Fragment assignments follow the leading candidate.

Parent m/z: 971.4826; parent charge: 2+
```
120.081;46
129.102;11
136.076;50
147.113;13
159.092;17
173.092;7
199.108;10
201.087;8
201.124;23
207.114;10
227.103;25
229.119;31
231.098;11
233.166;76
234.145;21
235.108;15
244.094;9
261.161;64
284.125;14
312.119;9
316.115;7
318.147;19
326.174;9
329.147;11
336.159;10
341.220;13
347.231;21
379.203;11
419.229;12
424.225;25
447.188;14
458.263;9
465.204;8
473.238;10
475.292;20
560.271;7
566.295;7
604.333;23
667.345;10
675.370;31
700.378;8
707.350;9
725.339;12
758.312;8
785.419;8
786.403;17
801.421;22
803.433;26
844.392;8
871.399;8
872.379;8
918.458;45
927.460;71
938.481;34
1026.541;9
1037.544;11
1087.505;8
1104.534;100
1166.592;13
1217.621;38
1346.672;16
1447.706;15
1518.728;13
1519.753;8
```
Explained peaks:
* 147.113 = y1
* 234.145 = y2
* 347.231 = y3
* 475.292 = y4
* 604.333 = y5
* 675.370 = y6
* 803.433 = y7
* 918.458 = y8
* 1104.534 = y9
* 1217.621 = y10
* 1346.672 = y11
* 1447.706 = y12
* 1518.728 = y13
* 261.161 = b2
* 424.225 = b3
* 725.339 = b6
* 129.102 = y1-H2O
* 458.263 = y4-NH3
* 785.419 = y7-H2O
* 786.403 = y7-NH3
* 1087.505 = y9-NH3
* 707.350 = b6-H2O
* 233.166 = a2
* 173.092 = AT internal
* 201.087 = AE internal
* 201.124 = LS internal
* 207.114 = YA-CO internal
* 231.098 = TE internal
* 235.108 = YA internal
* 244.094 = DQ internal
* 318.147 = YAT-H2O internal
* 329.147 = QAE internal
* 336.159 = YAT internal
* 465.204 = YATE internal
* 120.081 = imm. F
* 136.076 = imm. Y
* 159.092 = imm. W
Top hit: FLYATEIWDQAEQLSK, almost certain, 99%
Mods: none | Chemical formula: C90H132N20O28 | Bond coverage: 14 of 15 | Source protein: AF4/FMR2 family member 4 (AFF4, Q9UHB7) | Termini: one end was not made by the enzyme | Stretches of unproven order: F1-L2

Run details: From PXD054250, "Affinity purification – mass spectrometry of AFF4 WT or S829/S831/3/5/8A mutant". organism=Homo sapiens. The sample: strain: HEK293T; material: cells; treatment: insulin; dose: 100 nM; time: 30 min; extract: anti-FLAG immunoprecipitation. Digestion of the proteins employed trypsin. The peptides were measured on Orbitrap Fusion Lumos. Peaks come from MaxQuant's processed lists, in which most multiply charged fragments are given as 1+.